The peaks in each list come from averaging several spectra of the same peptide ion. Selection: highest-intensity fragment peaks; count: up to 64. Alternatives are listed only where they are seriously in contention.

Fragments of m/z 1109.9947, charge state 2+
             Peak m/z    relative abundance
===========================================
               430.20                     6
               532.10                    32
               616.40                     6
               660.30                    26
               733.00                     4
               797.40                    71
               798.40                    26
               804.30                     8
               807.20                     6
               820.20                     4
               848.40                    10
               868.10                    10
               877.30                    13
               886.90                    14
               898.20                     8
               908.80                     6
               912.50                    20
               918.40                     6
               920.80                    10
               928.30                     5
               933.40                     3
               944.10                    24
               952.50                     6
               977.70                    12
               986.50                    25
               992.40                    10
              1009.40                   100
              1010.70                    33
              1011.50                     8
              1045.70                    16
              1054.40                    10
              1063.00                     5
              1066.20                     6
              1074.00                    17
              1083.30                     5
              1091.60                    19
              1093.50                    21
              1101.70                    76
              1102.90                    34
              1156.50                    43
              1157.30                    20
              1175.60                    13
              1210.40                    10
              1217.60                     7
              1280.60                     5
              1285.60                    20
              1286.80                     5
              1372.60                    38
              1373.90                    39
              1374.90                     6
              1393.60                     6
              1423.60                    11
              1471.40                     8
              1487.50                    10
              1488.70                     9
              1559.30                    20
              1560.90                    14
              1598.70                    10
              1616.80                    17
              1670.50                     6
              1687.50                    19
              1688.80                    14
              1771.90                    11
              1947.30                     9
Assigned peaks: 532.10 is y4, 660.30 is y5 +Q, 797.40 is y6 +H, 912.50 is y7 +D, 1009.40 is y8 +P, 1156.50 is y9 +F, 1285.60 is y10 +E, 1372.60 is y11 +S, 1487.50 is y12 +D, 1771.90 is y15 +GVQ, 886.90 is y15 2+, 986.50 is y17 2+ +SI, 1210.40 is b11, 992.40 is y8-NH3, 1598.70 is y13-NH3, 430.20 is b4-H2O, 1670.50 is b15-NH3, 798.40 is y6 M+1, 1157.30 is y9 M+1, 1488.70 is y12 M+1
Top candidate: C(cam)SSIGVQDSEFPDHQPYPR, probability 99%
Matched intensity: 46%
Backbone bonds with an ion: 11 of 18
Taxon: Rattus norvegicus

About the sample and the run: Taxon: Rattus norvegicus. The technique used to fragment the peptides was CID. MS2 resolution: low (0.5 m/z tolerance).